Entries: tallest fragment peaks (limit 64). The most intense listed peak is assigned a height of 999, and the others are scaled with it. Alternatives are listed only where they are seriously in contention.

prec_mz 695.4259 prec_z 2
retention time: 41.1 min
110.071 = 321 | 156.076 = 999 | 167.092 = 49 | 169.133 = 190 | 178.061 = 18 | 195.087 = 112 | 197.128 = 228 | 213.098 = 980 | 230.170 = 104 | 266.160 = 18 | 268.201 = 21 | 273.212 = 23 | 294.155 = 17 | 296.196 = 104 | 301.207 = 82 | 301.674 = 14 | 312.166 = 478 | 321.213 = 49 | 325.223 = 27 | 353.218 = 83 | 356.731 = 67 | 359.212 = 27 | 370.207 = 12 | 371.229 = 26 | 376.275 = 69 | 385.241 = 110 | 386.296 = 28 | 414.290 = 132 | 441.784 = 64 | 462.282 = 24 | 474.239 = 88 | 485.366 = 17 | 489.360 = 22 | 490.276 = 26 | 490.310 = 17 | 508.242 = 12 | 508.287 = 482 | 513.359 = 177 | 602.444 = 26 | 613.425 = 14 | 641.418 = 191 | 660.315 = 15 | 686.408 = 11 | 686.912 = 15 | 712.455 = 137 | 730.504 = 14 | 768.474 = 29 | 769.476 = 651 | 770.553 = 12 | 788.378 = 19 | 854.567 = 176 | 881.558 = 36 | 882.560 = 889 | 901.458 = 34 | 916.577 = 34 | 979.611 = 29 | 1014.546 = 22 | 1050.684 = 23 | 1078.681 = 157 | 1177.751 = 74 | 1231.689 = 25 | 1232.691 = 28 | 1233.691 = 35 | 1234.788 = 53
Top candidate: (tmt)-ALVQAGIPVVGH
Probability: 0.99
Other possibilities: none
Mods: a TMT 6/10/11-plex tag on the N-terminus
Formula: C61[13C]4H109N16[15N]O16
Theoretical neutral mass: 1388.8343 Da
Error: +2.1 ppm
Intensity explained: 86%
Bond coverage: 11 of 11
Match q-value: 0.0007
Species: Oceanidesulfovibrio marinus
Peak annotations: immonium H 110.071; y_1 156.076; int PV-CO 169.133; y_2-H2O 195.087; int PV 197.128; y_2 213.098; whole tag 230.170; a_1 273.212; y_3-H2O 294.155; int PVV 296.196; b_1 301.207; y_3 312.166; int PVVG 353.218; int QAGI 370.207; a_2 386.296; b_2 414.290; a_3 485.366; y_5 508.287; b_3 513.359; a_4 613.425; b_4 641.418; parent-NH3^2 686.912; b_5 712.455; b_6 769.476; a_7 854.567; b_7 882.560; b_8 979.611; a_9 1050.684; b_9 1078.681; b_10 1177.751

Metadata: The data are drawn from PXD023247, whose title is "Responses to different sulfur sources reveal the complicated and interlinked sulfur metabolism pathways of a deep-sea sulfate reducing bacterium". The sample was obtained from Oceanidesulfovibrio marinus. Conditions of this sample: run type: fraction series; strain: CS1; material: cells. Proteolysis was carried out with trypsin. The spectra come from Q Exactive Plus, and fragmentation was by HCD.